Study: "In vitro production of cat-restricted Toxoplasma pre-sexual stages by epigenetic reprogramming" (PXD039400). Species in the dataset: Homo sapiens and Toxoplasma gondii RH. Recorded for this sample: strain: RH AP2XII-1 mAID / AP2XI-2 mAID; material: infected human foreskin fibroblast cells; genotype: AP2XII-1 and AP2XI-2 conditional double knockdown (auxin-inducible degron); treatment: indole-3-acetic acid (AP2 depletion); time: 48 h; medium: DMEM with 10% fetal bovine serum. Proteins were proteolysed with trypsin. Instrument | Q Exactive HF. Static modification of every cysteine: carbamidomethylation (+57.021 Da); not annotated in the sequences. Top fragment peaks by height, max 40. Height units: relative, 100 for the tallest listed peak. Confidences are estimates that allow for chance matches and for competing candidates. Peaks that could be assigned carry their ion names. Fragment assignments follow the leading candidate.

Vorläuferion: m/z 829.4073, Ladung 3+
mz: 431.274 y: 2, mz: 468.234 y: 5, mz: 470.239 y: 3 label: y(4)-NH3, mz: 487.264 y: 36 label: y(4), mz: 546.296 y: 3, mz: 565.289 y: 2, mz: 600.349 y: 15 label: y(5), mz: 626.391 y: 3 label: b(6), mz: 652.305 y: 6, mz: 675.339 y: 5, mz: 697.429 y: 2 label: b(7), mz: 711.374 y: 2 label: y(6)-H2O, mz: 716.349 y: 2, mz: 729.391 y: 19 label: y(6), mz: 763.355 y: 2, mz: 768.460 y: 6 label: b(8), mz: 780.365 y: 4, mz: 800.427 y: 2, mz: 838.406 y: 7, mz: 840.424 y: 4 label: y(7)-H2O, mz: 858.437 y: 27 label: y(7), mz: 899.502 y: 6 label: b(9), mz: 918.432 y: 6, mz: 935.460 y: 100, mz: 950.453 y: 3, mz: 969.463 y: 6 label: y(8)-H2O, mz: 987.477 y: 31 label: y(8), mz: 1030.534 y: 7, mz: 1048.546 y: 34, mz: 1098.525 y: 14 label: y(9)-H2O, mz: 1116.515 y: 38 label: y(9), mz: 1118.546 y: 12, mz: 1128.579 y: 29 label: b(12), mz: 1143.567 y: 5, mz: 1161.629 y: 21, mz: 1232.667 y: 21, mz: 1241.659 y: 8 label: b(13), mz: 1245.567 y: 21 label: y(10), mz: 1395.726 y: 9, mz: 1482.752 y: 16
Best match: VKEGVIAAMGGDLEEEEELPQSR, probability 99%
Modifications: none
Elemental formula: C104H172N28O40S
Explained intensity: 50%
Bond coverage: 12 of 22
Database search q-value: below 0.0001
Taxon: Toxoplasma gondii
Residues the ladder does not order: V1-I6, G10-D12, P20-R23
Probably mixed in: NTVDGDLCESYALLPYEDQKR (3+), giving 431.27 is y(3), 675.34 is y(5), 838.41 is y(6), 935.46 is y(7), 1048.55 is y(8), 1161.63 is y(9), 1232.67 is y(10), 1395.73 is y(11)